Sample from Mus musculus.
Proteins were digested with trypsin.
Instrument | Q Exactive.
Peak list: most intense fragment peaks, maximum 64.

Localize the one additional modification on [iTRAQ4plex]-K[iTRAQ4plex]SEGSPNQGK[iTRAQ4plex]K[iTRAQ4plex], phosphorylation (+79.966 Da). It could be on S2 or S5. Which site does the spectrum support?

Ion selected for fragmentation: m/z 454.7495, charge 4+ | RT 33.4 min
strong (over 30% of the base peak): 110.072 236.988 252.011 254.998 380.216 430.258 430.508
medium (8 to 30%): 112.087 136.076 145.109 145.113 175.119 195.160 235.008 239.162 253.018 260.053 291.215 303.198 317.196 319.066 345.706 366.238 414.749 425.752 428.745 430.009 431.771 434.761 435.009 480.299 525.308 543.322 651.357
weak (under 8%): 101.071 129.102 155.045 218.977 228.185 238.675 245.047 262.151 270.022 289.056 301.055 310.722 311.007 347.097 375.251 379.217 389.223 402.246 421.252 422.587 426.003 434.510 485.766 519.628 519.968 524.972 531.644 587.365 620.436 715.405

The residue carrying it is S5: [iTRAQ4plex]-K[iTRAQ4plex]SEGS[Phospho]PNQGK[iTRAQ4plex]K[iTRAQ4plex]. Evidence: b3 2+ at 317.196 and b4 2+ at 345.706. Fits S5. Does not fit S2.

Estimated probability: 99%
Ions assigned:
* 430.258 = parent-H3PO4 4+
* 430.508 = parent-H3PO4 4+ 13C
* 380.216 = b5-H3PO4 2+
* 480.299 = y6 2+
* 543.322 = y8-H3PO4 2+
* 291.215 = y1
* 317.196 = b3 2+
* 345.706 = b4 2+
* 431.771 = y5 2+
* 651.357 = y10-H3PO4 2+
* 145.109 = tag ion
* 366.238 = y4-NH3 2+
* 428.745 = b6-H3PO4 2+
* 620.436 = y3
* 485.766 = b7-H3PO4 2+
* 101.071 = immonium Q
* 310.722 = y3 2+